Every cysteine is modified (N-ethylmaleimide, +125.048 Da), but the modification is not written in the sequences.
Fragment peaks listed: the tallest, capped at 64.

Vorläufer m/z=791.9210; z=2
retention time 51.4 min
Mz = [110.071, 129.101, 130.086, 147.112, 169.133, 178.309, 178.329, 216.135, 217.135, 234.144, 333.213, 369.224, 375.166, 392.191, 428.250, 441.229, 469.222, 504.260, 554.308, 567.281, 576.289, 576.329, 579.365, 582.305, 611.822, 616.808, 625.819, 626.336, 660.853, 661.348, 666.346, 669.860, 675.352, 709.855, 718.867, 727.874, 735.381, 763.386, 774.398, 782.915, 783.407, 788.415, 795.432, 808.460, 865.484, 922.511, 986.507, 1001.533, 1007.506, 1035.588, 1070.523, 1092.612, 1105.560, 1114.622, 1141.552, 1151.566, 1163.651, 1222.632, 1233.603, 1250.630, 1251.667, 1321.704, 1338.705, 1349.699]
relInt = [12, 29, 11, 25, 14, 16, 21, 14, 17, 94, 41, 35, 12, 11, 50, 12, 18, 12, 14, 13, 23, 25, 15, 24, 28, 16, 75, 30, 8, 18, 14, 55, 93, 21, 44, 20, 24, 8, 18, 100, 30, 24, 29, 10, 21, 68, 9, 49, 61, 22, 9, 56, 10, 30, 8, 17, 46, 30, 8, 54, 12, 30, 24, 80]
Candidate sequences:
- YGAGAAGLGGTGAPLPPR	probable
Mods: none
Molecular formula: C70H111N21O21
Mass error: +0.7 ppm
Cleavages seen: 8 of 17
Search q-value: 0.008
From protein: Uncharacterized protein (FGENESH: predicted gene_13.44, A0A0K3CN05)
Taxon: Rhodotorula toruloides
Annotation:
- y3, 369.224
- y5, 579.365
- prec-18(2+), 782.915
- prec-17(2+), 783.407
- y8, 808.460
- y9, 865.484
- y10, 922.511
- y11, 1035.588
- y12, 1092.612
- y13, 1163.651

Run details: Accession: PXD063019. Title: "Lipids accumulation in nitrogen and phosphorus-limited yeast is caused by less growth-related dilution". The study covers Yarrowia lipolytica and Rhodotorula toruloides. Experimental condition: strain: IFO0880; material: cells; method: label-free data-dependent acquisition, Orbitrap Fusion Lumos. Digestion of the proteins employed trypsin. Fragmented by HCD.